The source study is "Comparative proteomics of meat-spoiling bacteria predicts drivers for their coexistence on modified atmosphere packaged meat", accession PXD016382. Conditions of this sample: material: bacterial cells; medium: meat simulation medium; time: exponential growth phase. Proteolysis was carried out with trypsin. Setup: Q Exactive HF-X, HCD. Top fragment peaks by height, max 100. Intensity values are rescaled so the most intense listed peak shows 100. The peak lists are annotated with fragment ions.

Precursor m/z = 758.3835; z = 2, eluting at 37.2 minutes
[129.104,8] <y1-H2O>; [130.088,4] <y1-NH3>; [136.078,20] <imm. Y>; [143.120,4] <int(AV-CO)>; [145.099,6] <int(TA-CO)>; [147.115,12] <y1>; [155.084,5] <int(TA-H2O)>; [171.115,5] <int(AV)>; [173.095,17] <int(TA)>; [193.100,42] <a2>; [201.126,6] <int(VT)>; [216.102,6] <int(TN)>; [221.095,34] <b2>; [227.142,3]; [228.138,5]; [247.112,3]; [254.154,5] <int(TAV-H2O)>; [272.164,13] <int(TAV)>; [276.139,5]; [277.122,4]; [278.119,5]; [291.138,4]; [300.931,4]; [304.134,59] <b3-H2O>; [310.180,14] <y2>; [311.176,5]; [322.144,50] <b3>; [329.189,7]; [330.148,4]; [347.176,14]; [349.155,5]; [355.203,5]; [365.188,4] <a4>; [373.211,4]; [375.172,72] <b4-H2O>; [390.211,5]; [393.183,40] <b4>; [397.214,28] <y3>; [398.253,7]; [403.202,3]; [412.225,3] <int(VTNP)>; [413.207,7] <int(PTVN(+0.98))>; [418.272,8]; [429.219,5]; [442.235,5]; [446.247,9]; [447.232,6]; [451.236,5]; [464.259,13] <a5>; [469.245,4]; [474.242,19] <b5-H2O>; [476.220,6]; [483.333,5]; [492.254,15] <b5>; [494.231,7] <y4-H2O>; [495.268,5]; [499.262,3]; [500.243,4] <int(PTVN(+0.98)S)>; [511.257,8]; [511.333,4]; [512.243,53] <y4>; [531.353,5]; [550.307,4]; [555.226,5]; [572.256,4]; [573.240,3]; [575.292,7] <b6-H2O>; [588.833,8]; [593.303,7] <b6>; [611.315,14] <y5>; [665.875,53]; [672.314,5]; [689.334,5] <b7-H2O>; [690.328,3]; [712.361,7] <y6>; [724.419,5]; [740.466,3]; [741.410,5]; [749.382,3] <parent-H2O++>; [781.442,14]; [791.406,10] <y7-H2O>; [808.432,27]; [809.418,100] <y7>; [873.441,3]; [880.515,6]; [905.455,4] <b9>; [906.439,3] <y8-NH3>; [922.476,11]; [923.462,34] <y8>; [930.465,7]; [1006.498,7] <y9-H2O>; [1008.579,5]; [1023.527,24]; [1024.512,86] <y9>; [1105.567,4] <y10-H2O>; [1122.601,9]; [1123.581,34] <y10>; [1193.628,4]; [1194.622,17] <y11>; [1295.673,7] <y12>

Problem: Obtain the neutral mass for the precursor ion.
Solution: M = (m/z − 1.00728) × 2 = 1514.752 Da.

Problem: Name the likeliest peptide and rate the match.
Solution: GYTAVTNPTVN(+0.98)SYK (0.99)

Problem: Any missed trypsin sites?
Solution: No, none.

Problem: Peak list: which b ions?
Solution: b2, b3, b4, b5, b6 and b9.

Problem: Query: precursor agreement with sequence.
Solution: The expected m/z is 758.3699, making the error +17.9 ppm.

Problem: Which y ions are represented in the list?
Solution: y1, y2, y3, y4, y5, y6, y7, y8, y9, y10, y11 and y12.